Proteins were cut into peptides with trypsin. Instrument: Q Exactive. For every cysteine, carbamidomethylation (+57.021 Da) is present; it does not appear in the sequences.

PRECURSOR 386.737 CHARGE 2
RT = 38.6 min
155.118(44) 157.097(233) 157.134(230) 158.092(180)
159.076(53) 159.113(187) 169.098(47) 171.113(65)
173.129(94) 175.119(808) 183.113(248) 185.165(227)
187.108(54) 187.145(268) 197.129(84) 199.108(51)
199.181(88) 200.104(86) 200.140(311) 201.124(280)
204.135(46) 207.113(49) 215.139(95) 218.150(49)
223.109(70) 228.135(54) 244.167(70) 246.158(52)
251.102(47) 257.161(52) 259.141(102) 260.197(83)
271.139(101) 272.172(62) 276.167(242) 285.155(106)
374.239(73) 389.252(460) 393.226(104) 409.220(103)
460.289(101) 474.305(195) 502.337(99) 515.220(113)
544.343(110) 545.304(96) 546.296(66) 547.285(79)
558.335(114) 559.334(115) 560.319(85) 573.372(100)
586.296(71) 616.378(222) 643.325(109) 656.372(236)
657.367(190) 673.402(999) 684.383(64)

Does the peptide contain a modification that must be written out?
Negative.

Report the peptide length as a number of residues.
It has 7 residues.

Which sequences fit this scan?
VGNLITR
Estimated confidence: 0.99
Other contenders: none

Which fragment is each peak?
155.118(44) [none] 157.097(233) [b2] 157.134(230) [none] 158.092(180) [y1-NH3]
159.076(53) [none] 159.113(187) [none] 169.098(47) [none] 171.113(65) [none]
173.129(94) [none] 175.119(808) [y1] 183.113(248) [none] 185.165(227) [none]
187.108(54) [none] 187.145(268) [int IT-CO] 197.129(84) [int IT-H2O] 199.108(51) [none]
199.181(88) [none] 200.104(86) [none] 200.140(311) [int NL-CO] 201.124(280) [none]
204.135(46) [none] 207.113(49) [none] 215.139(95) [int IT] 218.150(49) [none]
223.109(70) [none] 228.135(54) [int NL] 244.167(70) [none] 246.158(52) [none]
251.102(47) [none] 257.161(52) [none] 259.141(102) [y2-NH3] 260.197(83) [none]
271.139(101) [b3] 272.172(62) [none] 276.167(242) [y2] 285.155(106) [int GNL]
374.239(73) [none] 389.252(460) [y3] 393.226(104) [none] 409.220(103) [none]
460.289(101) [none] 474.305(195) [none] 502.337(99) [y4] 515.220(113) [none]
544.343(110) [none] 545.304(96) [none] 546.296(66) [none] 547.285(79) [none]
558.335(114) [none] 559.334(115) [none] 560.319(85) [none] 573.372(100) [none]
586.296(71) [none] 616.378(222) [y5] 643.325(109) [none] 656.372(236) [y6-NH3]
657.367(190) [none] 673.402(999) [y6] 684.383(64) [none]

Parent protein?
Fucoxanthin chlorophyll a/c protein 6 (Lhcf6, B8BX92, Thalassiosira pseudonana), residues 78 to 84.

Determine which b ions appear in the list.
b2 and b3.